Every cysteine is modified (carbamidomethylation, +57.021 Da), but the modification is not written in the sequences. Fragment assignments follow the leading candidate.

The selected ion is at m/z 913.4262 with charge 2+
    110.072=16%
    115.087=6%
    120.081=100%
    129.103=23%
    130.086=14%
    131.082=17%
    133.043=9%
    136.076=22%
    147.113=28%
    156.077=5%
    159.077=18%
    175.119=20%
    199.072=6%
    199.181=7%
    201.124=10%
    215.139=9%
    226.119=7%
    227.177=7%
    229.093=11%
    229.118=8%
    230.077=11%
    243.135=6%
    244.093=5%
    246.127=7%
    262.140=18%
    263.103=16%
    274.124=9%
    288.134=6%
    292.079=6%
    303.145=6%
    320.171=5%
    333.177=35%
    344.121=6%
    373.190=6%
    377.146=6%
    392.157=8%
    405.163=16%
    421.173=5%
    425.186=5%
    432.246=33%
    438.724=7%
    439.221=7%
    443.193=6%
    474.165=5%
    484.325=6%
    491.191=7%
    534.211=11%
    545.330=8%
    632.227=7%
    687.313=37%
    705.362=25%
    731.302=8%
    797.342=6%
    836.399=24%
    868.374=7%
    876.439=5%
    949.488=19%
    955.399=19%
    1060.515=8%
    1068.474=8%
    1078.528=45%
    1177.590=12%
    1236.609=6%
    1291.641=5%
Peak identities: imm F (120.08), y(9) (1078.53), y(3) (333.18), y(4) (432.25), y(1) (147.11), y(6) (705.36), y(7) (836.40), y(1)-H2O (129.10), y(8) (949.49), b(2) (159.08), y(2) (262.14), a(2) (131.08), int(FD) (263.10), int(LMC) (405.16), y(1)-NH3 (130.09), y(10) (1177.59), int(NN) (229.09), int(DN) (230.08), int(VE-CO) (201.12), int(EL-CO) (215.14), int(CI) (274.12), imm C(cam) (133.04), y(5) (545.33), y(9)-H2O (1060.52), b(7)-NH3 (731.30), int(VE) (229.12), b(6)-NH3 (632.23), int(FDNN) (491.19), int(CI-CO) (246.13), int(CIV) (373.19), int(FDN) (377.15), int(DNN) (344.12), b(3)-H2O (288.13), int(MC) (292.08), int(EL) (243.14), y(11) (1291.64), b(4) (421.17)
Putative IDs:
#1 SAFDNNVELMCIVADK, 99%
Mods: only the fixed ones; Formula: C77H124N20O27S2; Explained intensity: 70%; Bond coverage: 13 of 15; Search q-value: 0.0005

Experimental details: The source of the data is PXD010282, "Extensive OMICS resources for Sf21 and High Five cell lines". The study's record names Spodoptera frugiperda and Trichoplusia ni. Sample details: strain: Sf21; material: cells; extract: tryptic peptides, high pH reversed-phase prefractionated; method: MaxQuant Andromeda peak list, HCD FTMS. The digestion used trypsin. The software merged each recognised isotope cluster into one peak at charge 1.